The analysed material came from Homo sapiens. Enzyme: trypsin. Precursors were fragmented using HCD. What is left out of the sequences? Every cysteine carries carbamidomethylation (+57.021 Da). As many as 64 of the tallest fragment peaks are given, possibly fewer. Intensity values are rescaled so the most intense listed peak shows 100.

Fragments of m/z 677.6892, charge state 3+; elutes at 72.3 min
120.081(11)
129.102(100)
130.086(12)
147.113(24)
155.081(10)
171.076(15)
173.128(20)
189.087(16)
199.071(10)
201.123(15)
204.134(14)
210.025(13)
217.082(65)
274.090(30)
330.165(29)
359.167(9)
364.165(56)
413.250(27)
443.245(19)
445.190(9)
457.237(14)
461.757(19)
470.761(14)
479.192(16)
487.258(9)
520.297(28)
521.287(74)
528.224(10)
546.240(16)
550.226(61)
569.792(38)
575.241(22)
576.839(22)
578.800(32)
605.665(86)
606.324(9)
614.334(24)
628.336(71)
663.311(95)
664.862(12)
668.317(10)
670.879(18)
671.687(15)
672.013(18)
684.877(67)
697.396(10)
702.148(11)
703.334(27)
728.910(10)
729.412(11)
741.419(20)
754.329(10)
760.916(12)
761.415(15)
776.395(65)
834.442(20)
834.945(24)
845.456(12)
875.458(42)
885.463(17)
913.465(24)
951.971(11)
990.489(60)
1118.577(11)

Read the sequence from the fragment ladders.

A neutral mass of 2030.046 Da follows from the precursor at m/z 677.6892 with charge 3+.

From a start of water plus a proton (19.018), the y ions read from the C-terminal end:
y1 147.113: +128.095 = K
y2 204.134: +57.021 = G
y3 364.165: +160.031 = C(+57.02)
y4 479.192: +115.027 = D
y5 550.226: +71.034 = A
y6 663.311: +113.085 = L/I
y7 776.395: +113.084 = L/I
y8 875.458: +99.063 = V
y9 990.489: +115.031 = D
y10 1118.577: +128.088 = K
Spacing between the final y ion and MH+: 912.48 = a gap (residues unknown)

b ions, from the N-terminus, starting at a proton (1.007):
b2 217.082: +216.075 = perhaps D + T, or E + S (order unknown)
b? 575.241: +358.159 = a gap (residues unknown)
b? 703.334: +128.093 = K
b? 913.465: +210.131 = perhaps L/I + P (order unknown)

What the steps support is (216.075 Da)(358.159 Da)K(210.131 Da)KDVLLADCGK; they leave the rest open. L is written for L/I.

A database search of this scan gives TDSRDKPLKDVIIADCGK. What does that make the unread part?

TD weighs 216.075, for the gap of 216.075.
SRD weighs 358.160, for the gap of 358.159.
PL weighs 210.137, for the gap of 210.131.
Its calculated mass is 2030.047 Da, and the precursor gives 2030.046.

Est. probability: 0.99
Matched peaks:
147.113,y1
204.134,y2
364.165,y3
479.192,y4
550.226,y5
663.311,y6
776.395,y7
875.458,y8
990.489,y9
1118.577,y10
664.862,y12++
728.910,y13++
605.665,y16+++
217.082,b2
575.241,b5
703.334,b6
913.465,b8
457.237,b8++
521.287,b9++
578.800,b10++
628.336,b11++
684.877,b12++
741.419,b13++
834.442,b15++
129.102,y1-H2O
130.086,y1-NH3
199.071,b2-H2O
569.792,b10-H2O++
189.087,a2
671.687,precursor-H2O+++
672.013,precursor-NH3+++
359.167,int(DSR)
487.258,int(SRDK)
729.412,y13++ iso1
834.945,b15++ iso1